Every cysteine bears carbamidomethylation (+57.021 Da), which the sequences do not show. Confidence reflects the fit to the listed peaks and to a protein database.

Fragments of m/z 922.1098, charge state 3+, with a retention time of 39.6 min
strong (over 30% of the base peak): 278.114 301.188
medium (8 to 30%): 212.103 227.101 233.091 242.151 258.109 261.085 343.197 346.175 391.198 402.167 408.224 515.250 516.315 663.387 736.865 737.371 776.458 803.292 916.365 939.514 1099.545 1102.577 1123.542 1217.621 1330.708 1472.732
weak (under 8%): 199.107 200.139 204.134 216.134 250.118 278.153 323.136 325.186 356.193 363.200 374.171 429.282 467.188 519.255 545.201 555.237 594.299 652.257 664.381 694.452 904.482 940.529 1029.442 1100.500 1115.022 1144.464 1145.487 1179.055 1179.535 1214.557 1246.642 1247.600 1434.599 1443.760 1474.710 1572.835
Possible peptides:
1) YNIQPNMSDEEIIDYYLFSKPGK | 99%
Mods: none; Chemical formula: C126H186N28O40S; Calculated monoisotopic mass: 2763.3102 Da; Measured neutral mass: 2763.308 Da
Ion assignments:
204.134 → y2
301.188 → y3
429.282 → y4
516.315 → y5
663.387 → y6
776.458 → y7
1102.577 → y9
1217.621 → y10
1330.708 → y11
1572.835 → y13
1123.542 → y19++
278.114 → b2
391.198 → b3
519.255 → b4
1434.599 → b12
1115.022 → y19-NH3++
1179.055 → y20-NH3++
261.085 → b2-NH3
374.171 → b3-NH3
250.118 → a2
363.200 → a3
212.103 → PN internal
216.134 → SK internal
242.151 → IQ internal
356.193 → NIQ internal
545.201 → PNMSD internal

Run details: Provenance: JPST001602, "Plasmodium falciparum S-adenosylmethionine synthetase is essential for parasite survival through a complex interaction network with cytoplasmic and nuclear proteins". Conditions of this sample: organism: Plasmodium falciparum; strain: NF54; extract: streptavidin pull-down of biotinylated proteins; method: nanoLC-MS/MS Orbitrap Exploris 480 DDA positive mode. The proteins had been digested by trypsin. Tandem mass spectra were obtained by HCD.